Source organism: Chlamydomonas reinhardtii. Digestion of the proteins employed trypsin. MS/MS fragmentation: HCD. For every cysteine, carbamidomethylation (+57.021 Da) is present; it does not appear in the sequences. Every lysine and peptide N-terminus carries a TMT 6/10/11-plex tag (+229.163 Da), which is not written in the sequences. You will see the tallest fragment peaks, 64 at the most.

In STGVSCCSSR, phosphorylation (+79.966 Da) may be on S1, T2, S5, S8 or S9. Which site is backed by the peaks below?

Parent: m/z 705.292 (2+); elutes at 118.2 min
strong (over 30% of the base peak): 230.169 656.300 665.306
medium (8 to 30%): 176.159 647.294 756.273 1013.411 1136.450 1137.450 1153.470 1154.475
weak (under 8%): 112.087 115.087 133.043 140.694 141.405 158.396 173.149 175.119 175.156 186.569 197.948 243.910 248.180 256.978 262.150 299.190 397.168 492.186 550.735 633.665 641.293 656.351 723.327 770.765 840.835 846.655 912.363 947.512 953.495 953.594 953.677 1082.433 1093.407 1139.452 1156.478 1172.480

The modification must be on S1, not on T2, to fit b1 at 397.168 and y9 at 1013.411. Localization to S1 is in line with b1 at 397.168, y6 at 756.273 and y9 at 1013.411; localization to S5 is not. The signal assigned to b1 at 397.168, y6 at 756.273 and y9 at 1013.411 is compatible with S1 and not with S8. The site turns out to be S1: S(+79.97)TGVSCCSSR.

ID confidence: 0.99
Annotated peaks: 175.119 is y1 | 262.150 is y2 | 756.273 is y6 | 912.363 is y8 | 1013.411 is y9 | 397.168 is b1 | 492.186 is y4-NH3 | 723.327 is b5-H2O | 656.300 is precursor-H3PO4^2 | 112.087 is imm R-NH3 | 133.043 is imm C(cam) | 230.169 is cleaved tag